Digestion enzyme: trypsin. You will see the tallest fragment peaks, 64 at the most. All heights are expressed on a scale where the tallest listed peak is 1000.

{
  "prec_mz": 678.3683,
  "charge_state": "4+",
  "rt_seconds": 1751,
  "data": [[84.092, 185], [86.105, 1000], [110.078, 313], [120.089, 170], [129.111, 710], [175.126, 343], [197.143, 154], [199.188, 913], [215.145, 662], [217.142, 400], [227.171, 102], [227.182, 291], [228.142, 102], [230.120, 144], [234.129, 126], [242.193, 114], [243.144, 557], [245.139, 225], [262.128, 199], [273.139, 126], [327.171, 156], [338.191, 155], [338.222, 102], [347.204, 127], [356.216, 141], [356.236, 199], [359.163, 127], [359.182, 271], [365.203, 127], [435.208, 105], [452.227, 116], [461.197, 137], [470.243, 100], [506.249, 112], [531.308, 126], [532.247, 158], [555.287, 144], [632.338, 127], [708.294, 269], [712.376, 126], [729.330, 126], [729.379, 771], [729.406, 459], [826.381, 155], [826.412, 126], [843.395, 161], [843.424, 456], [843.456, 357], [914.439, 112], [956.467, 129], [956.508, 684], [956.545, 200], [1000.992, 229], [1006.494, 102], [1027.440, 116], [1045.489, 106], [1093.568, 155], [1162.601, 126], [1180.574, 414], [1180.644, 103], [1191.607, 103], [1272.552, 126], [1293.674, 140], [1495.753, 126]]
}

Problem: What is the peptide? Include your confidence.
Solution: LLELLKPFNFSDLSHLNPTQLDR (confidence 99%)

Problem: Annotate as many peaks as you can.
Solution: y4 531.308 | y5 +T 632.338 | y6 +P 729.379 | y6 2+ 365.203 | y7 +N 843.424 | y8 +L 956.508 | y9 +H 1093.568 | y10 +S 1180.574 | y11 +L 1293.674 | y12 3+ +D 470.243 | y13 +S 1495.753 | y17 2+ 1000.992 | b2 +LL 227.171 | b3 +E 356.216 | y6-NH3 712.376 | y7-NH3 826.412 | y10-H2O 1162.601 | a2 199.188 | int. SHLN 452.227 | int. PFNFSD 708.294 | imm. R 129.111

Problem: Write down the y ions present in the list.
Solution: y4, y5, y6, y7, y8, y9, y10, y11, y12, y13 and y17.

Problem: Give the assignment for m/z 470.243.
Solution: m/z 470.243 is identified as y12 3+, representing the last 12 residues (DLSHLNPTQLDR), charge 3+.

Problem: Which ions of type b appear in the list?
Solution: b2 and b3.